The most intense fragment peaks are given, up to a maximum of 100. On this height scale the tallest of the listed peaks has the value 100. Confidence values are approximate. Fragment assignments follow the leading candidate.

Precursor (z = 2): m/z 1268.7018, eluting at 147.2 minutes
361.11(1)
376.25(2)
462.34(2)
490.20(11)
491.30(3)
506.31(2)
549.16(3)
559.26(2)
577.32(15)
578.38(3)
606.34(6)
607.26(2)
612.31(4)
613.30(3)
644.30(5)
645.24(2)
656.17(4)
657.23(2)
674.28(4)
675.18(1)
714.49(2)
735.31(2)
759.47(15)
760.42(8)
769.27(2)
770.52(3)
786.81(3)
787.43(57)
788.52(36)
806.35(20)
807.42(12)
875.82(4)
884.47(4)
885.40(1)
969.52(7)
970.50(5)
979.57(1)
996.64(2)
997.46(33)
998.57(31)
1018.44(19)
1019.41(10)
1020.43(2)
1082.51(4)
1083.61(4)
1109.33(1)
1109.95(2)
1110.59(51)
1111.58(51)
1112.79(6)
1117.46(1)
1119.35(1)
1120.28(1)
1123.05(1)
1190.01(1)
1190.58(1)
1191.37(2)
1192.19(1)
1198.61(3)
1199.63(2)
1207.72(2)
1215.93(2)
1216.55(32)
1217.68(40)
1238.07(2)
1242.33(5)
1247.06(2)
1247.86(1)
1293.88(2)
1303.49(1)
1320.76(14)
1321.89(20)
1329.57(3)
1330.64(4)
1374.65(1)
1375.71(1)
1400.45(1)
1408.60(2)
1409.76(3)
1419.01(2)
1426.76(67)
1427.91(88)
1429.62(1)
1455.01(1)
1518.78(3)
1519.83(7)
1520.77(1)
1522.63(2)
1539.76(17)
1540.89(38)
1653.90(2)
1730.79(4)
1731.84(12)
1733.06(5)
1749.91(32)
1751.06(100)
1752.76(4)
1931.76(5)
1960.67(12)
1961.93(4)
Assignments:
376.25  y1
606.34  y3
735.31  y4
806.35  y5
1018.44  y7
1216.55  y9
1329.57  y10
1426.76  y11
1539.76  y12
770.52  y12 2+
1749.91  y14
490.20  b2
577.32  b3
674.28  b4
787.43  b5
884.47  b6
997.46  b7
1110.59  b8
1207.72  b9
1320.76  b10
1518.78  b12
1730.79  b14
1198.61  y9-H2O
1409.76  y11-NH3
1731.84  y14-H2O
559.26  b3-H2O
656.17  b4-H2O
462.34  a2
549.16  a3
759.47  a5
969.52  a7
1082.51  a8
491.30  b2 13C
578.38  b3 13C
607.26  y3 13C
675.18  b4 13C
788.52  b5 13C
807.42  y5 13C
885.40  b6 13C
1019.41  y7 13C
Putative peptide: [+229.1629]-MESPIPILPLPTPDAETEK[+229.1629]
Posterior probability: 0.99
Precursor error: -0.8 ppm | Intensity explained: 50% | Bond coverage: 14 of 18 | Measured neutral mass: 2535.389 Da | Order not fixed by the main ion series: M1-E2, P11-T12, P13-D14, T17-E18

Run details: The sample is from Mus musculus. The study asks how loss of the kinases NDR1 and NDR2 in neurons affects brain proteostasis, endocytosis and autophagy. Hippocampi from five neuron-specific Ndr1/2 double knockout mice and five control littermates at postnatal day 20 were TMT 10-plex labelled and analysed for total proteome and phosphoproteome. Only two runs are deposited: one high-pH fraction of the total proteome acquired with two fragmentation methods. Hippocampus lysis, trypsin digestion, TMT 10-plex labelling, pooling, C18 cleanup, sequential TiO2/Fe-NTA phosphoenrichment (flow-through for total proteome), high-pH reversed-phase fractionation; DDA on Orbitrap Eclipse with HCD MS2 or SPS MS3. Conditions of this sample: strain: C57BL/6J background; material: hippocampus; time: postnatal day 20; extract: total proteome (phospho-enrichment flow-through), high-pH reversed-phase fraction; tmt mix: 5 control and 5 Ndr1/2 double knockout hippocampi; fraction: high-pH fraction 4. Protein cleavage by trypsin. These are CID spectra acquired on Orbitrap Eclipse. Fragment masses are of low resolution, good to about 0.5 m/z.